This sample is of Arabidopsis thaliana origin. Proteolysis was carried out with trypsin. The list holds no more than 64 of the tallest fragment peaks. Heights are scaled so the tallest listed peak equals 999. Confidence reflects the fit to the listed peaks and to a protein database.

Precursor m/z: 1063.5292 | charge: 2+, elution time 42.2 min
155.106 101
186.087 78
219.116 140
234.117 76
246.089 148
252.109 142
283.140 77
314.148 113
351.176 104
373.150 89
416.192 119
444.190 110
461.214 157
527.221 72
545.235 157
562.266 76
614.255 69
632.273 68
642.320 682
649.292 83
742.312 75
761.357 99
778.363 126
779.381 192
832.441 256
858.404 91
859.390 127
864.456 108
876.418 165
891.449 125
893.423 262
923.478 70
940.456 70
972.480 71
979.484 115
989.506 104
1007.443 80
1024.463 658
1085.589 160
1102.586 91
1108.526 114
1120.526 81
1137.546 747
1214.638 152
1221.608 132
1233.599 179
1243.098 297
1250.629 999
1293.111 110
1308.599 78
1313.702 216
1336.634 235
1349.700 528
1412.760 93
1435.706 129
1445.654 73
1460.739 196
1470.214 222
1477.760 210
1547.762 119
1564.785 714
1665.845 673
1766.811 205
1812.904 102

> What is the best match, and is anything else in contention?
#1 GAANFTSQVIIMNHPGQIGNG (99%)

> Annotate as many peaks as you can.
- 642.320: y7
- 779.381: y8
- 893.423: y9
- 1024.463: y10
- 1137.546: y11
- 1250.629: y12
- 1349.700: y13
- 1477.760: y14
- 1564.785: y15
- 1665.845: y16
- 1812.904: y17
- 314.148: b4
- 461.214: b5
- 562.266: b6
- 649.292: b7
- 876.418: b9
- 989.506: b10
- 1102.586: b11
- 1007.443: y10-17
- 1120.526: y11-17
- 1233.599: y12-17
- 1460.739: y14-17
- 1547.762: y15-17
- 444.190: b5-17
- 545.235: b6-17
- 632.273: b7-17
- 858.404: b9-18
- 859.390: b9-17
- 972.480: b10-17
- 186.087: internal AN
- 246.089: internal MN
- 252.109: internal NH
- 283.140: internal PGQ

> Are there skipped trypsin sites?
Zero missed sites.

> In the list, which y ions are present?
y7, y8, y9, y10, y11, y12, y13, y14, y15, y16 and y17.